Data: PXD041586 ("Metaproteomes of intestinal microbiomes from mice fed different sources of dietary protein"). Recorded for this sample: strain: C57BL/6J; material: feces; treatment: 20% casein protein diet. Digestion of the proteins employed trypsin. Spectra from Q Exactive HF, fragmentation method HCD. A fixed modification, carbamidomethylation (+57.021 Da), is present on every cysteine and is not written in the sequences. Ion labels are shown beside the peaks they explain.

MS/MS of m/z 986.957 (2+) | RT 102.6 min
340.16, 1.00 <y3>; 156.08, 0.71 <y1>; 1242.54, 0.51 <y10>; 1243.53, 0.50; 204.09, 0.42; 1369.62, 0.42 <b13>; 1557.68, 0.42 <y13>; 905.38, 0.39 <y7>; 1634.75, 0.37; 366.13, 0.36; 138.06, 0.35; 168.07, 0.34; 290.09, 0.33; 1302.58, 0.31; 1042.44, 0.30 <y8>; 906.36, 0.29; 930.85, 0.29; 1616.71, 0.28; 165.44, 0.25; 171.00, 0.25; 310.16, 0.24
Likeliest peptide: SGSAIDSISLHWDTYPSH
Assignment confidence: probable, 90%
Chemical formula: C87H125N23O30
Monoisotopic mass: 1971.8963 Da
Intensity explained: 45%
Bond coverage: 7 of 17
Source protein: Zymogen granule membrane protein 16 (Zg16, Q8K0C5)
Precursor neutral mass: 1971.899 Da
Cleavage: one end was not made by the enzyme
Order taken from the database: S1-I5, D6-I8, S9-L10, W12-D13, T14-Y15, P16-S17